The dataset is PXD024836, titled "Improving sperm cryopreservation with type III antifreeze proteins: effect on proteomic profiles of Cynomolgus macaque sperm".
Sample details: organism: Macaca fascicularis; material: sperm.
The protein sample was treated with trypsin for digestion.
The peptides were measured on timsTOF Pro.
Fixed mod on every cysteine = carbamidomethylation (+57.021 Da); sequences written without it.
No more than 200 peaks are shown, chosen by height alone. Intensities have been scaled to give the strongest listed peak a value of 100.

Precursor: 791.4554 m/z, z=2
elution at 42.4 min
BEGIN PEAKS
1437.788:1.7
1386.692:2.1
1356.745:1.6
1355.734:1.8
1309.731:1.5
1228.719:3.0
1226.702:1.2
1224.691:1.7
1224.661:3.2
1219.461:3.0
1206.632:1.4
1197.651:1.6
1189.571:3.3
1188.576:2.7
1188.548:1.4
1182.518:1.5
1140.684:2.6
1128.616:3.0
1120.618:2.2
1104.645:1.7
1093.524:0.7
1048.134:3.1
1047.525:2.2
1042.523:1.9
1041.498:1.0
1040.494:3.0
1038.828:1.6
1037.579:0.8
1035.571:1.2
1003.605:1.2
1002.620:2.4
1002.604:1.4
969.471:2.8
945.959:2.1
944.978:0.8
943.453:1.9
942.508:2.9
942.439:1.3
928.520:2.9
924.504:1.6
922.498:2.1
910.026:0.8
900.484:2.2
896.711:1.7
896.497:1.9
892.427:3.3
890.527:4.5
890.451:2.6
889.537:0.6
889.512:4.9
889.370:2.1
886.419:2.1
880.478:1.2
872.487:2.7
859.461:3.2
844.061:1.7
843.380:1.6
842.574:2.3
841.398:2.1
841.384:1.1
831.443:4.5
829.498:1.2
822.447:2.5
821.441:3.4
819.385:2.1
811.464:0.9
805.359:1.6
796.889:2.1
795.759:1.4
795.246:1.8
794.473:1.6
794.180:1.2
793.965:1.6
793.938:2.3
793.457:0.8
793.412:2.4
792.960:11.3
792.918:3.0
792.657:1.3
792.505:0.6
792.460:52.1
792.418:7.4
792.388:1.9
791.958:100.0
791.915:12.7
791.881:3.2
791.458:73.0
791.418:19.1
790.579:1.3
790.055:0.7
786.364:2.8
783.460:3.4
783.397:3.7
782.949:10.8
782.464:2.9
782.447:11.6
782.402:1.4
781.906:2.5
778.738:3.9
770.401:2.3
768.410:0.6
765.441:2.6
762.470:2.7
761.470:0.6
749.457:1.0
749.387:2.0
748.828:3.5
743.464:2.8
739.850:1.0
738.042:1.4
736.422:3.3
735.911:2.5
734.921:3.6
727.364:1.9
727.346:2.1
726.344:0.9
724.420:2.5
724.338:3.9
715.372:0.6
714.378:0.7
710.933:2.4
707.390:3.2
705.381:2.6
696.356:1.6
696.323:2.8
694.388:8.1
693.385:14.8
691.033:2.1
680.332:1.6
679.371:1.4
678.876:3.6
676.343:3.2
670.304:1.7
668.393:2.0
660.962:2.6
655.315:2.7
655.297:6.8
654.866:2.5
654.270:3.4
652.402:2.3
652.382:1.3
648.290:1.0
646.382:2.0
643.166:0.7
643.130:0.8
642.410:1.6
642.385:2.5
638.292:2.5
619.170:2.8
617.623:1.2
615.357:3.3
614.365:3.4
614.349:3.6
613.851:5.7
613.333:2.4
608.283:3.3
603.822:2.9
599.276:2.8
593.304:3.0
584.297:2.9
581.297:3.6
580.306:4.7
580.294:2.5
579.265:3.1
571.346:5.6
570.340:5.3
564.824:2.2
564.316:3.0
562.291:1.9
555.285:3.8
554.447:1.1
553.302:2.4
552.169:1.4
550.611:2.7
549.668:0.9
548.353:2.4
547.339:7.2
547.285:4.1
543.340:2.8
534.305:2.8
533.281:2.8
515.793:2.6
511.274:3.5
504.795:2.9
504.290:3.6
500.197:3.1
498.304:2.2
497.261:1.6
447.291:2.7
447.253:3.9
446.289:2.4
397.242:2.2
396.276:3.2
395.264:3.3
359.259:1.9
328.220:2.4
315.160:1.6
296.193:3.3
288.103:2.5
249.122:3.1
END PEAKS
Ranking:
#1 LLESHIQTITSIVK: almost certain
PTMs: none
Chemical formula: C71H124N18O22
Calculated mass: 1580.9138 Da
Mass error: -11.1 ppm
Intensity explained: 41%
Cleavages seen: 11 of 13
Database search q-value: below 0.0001
Precursor neutral mass: 1580.896 Da
Stretches of unproven order: I12-K14
Labelled peaks:
328.220: a3
359.259: y3
446.289: y4
547.339: y5
562.291: b5-H2O
570.340: y10^2+
580.306: b5
603.822: b11-NH3^2+
613.851: y11^2+
614.349: y11^2+ 13C
642.410: y6-H2O
693.385: b6
694.388: b6 13C
734.921: y13^2+
743.464: y7-H2O
761.470: y7
782.464: p-H2O^2+
791.458: p^2+
791.958: p^2+ 13C
792.460: p^2+ 13C2
821.441: b7
822.447: b7 13C
872.487: y8-NH3
889.537: y8
922.498: b8
1002.620: y9
1035.571: b9
1206.632: b11-NH3
1226.702: y11
1355.734: y12
1356.745: y12 13C